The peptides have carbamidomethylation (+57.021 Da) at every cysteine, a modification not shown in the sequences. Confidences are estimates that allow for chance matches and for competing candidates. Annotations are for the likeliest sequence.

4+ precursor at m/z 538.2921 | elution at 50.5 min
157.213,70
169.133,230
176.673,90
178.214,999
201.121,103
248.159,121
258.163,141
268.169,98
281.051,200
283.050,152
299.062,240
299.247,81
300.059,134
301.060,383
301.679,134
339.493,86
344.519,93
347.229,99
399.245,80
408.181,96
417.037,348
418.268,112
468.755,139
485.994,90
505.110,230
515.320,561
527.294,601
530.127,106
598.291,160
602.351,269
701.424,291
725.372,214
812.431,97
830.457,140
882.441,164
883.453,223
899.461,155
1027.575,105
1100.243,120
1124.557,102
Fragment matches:
201.121  y4-NH3 2+
248.159  y2
258.163  y5 2+
301.679  y6 2+
347.229  y3
418.268  y4
515.320  y5
527.294  b4
602.351  y6
701.424  y7
725.372  b11 2+
812.431  y14 2+
830.457  y8
882.441  b7
1124.557  b8
Sequence: ERIQPEEK[GG]PVEVSPAVTK (prob. 99%)
Elemental formula: C93H156N26O32 | Calculated monoisotopic mass: 2149.1379 Da | Intensity explained: 40% | Bond coverage: 10 of 17 | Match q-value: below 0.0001 | Protein: Spartin (SPART, Q8N0X7) | Residues: 458-475

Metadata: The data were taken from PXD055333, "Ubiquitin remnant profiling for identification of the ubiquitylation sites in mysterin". The sample originates from Homo sapiens. The sample: strain: HEK293T; material: cells; genotype: mysterin ATPase mutant (K2426A/K2775A) overexpression; extract: K-ε-GG ubiquitin remnant peptide enrichment. Enzyme used for proteolysis: trypsin. For these measurements the instrument was Orbitrap Fusion Lumos and fragmentation was done by HCD.